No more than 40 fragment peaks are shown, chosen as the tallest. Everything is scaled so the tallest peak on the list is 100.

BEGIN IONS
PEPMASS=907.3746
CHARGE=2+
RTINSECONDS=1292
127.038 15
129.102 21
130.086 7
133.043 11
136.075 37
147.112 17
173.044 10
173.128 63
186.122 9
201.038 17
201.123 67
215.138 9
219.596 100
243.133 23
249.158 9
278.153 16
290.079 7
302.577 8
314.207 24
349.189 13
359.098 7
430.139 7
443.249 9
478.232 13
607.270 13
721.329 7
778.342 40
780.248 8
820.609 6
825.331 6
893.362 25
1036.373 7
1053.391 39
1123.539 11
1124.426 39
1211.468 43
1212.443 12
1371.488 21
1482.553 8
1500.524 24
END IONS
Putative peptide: SLIEC[Carbamidomethyl]SAC[Carbamidomethyl]DGNEEAMK
Probability correct: 0.99
Elemental formula: C70H116N20O30S3; Calculated mass: 1812.7328 Da; Mass error: +1.0 ppm; Intensity explained: 66%; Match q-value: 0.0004; Precursor neutral mass: 1812.735 Da; Specificity: one end was not made by the enzyme; Stretches of unproven order: S1-L2, G10-N11
What each peak is: y1 at 147.112; y2 at 278.153; y3 at 349.189; y4 at 478.232; y5 at 607.270; y7 at 778.342; y8 at 893.362; y9 at 1053.391; y10 at 1124.426; y11 at 1211.468; y12 at 1371.488; y13 at 1500.524; b2 at 201.123; b3 at 314.207; b4 at 443.249; y1-H2O at 129.102; y1-NH3 at 130.086; y9-NH3 at 1036.373; a2 at 173.128; IE-CO internal at 215.138; IE internal at 243.133; EC[Carbamidomethyl] internal at 290.079; immonium C(cam) at 133.043

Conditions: The digest was prepared with trypsin. Fragmentation was carried out by HCD, with Q Exactive HF as the instrument.